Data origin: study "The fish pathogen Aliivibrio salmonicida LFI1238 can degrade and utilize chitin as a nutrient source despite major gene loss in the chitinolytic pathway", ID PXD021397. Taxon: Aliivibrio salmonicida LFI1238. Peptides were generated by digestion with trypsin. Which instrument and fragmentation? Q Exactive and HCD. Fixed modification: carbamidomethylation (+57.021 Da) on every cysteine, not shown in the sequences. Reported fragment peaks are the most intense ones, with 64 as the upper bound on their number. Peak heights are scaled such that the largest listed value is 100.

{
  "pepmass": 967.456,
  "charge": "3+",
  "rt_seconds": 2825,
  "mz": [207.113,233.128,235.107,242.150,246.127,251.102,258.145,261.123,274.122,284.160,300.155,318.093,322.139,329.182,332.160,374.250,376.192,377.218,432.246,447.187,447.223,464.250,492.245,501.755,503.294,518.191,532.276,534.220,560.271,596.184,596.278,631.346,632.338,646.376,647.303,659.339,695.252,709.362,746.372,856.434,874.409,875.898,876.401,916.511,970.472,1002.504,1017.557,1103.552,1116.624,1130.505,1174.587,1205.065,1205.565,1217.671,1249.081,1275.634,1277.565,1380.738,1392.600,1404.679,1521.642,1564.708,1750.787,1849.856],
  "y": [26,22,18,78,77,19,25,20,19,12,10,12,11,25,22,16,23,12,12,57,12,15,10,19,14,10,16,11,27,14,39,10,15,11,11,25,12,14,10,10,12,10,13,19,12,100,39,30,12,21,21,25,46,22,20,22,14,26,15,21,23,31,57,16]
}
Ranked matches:
#1 GLAYSPYADLVWCETATPCLEEARK (prob. 99%)
PTMs: only the fixed ones; Theoretical neutral mass: 2899.3521 Da; Intensity explained: 49%; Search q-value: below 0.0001; Source protein: Isocitrate lyase (aceA, B6EK68); Location: 280-304; Neutral mass: 2899.346 Da
Identified fragments: y3 (374.250) | y4 (503.294) | y5 (632.338) | y8 (1002.504) | y8 2+ (501.755) | y9 (1103.552) | y10 (1174.587) | y11 (1275.634) | y12 (1404.679) | y13 (1564.708) | y14 (1750.787) | y14 2+ (875.898) | y15 (1849.856) | y20 2+ (1205.065) | b3 (242.150) | b5 (492.245) | a5 (464.250) | int(ADL) (300.155) | int(AYS) (322.139) | int(PYA) (332.160) | int(PYAD) (447.187) | int(PYADL) (560.271) | int(PYADLV) (659.339) | y14 2+ M+1 (876.401) | y20 2+ M+1 (1205.565)